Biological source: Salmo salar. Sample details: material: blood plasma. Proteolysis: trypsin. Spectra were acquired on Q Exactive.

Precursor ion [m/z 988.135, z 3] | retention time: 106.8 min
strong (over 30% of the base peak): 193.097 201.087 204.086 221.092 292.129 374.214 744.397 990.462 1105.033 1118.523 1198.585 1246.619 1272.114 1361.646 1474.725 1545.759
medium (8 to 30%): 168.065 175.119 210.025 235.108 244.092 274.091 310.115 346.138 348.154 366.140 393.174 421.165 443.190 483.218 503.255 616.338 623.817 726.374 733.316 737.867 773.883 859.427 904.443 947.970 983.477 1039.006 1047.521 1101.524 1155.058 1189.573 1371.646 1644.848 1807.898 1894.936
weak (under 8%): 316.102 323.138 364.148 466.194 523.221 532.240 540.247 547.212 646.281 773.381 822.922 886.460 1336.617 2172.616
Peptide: GYAEFSVDQASYVALDKQMDQLEAQR, 99%
Modifications: none
Formula: C128H196N34O45S
Cleavages seen: 21 of 25
Measured neutral mass: 2961.383 Da
Order taken from the database: G1-Y2, F5-V7, A24-Q25
Assigned peaks:
175.119  y1
193.097  a2
201.087  internal-AE
221.092  b2
235.108  internal-YA
244.092  internal-DQ
292.129  b3
346.138  internal-YAE-H2O
348.154  internal-AEF
364.148  internal-YAE
374.214  y3
393.174  a4
421.165  b4
503.255  y4
616.338  y5
623.817  y10++
737.867  y12++
744.397  y6
773.381  y13++
822.922  y14++
859.427  y7
904.443  y15++
947.970  y16++
983.477  y17++
990.462  y8
1039.006  y18-NH3++
1047.521  y18++
1105.033  y19++
1118.523  y9
1189.573  y21-NH3++
1246.619  y10
1361.646  y11
1371.646  y24++
1474.725  y12
1545.759  y13
1644.848  y14
1807.898  y15
1894.936  y16